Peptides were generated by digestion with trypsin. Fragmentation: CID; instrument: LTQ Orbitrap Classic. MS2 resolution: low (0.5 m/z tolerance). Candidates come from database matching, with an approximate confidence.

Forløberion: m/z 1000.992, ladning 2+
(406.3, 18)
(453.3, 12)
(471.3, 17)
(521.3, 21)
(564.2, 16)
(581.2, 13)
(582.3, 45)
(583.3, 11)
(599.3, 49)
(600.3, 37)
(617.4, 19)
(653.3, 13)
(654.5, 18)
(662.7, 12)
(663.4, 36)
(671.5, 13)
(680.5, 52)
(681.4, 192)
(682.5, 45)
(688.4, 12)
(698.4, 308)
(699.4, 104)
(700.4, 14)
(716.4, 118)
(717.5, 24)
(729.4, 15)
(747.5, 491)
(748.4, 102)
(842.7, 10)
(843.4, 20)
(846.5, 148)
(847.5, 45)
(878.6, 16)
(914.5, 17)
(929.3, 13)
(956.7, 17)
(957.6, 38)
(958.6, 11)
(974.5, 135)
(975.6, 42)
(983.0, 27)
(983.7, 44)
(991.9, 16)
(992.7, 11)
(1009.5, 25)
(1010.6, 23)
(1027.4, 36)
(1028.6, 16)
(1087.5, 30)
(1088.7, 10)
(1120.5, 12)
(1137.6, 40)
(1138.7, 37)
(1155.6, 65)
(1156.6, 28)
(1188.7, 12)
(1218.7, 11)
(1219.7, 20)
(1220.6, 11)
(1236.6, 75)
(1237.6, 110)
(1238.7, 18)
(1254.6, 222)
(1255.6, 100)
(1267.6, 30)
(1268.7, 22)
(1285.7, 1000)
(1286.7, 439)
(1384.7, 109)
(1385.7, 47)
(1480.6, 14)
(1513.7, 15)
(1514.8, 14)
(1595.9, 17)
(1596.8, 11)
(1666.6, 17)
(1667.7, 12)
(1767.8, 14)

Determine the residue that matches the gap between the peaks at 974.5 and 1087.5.
Observed 113.0, residue mass 113.1, matched to leucine or isoleucine (L/I).

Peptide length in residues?
A total of 20 residues.

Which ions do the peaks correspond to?
- y5, 521.3
- y7, 747.5
- y8, 846.5
- y9, 974.5
- y10, 1087.5
- y12, 1285.7
- y13, 1384.7
- b8, 716.4
- b11, 1027.4
- b12, 1155.6
- b13, 1254.6
- b18, 1767.8
- y12-H2O, 1267.6
- b7-H2O, 599.3
- b8-H2O, 698.4
- b11-H2O, 1009.5
- b12-H2O, 1137.6
- b13-H2O, 1236.6
- b13-NH3, 1237.6
- b8 iso1, 717.5
- y7 iso1, 748.4
- y8 iso1, 847.5
- y9 iso1, 975.6
- y10 iso1, 1088.7
- b12 iso1, 1156.6
- b13-NH3 iso1, 1238.7
- b13 iso1, 1255.6
- y12 iso1, 1286.7
- y13 iso1, 1385.7

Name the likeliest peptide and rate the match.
{"SGTAGNEVPTLQVPEDATSK": 0.99}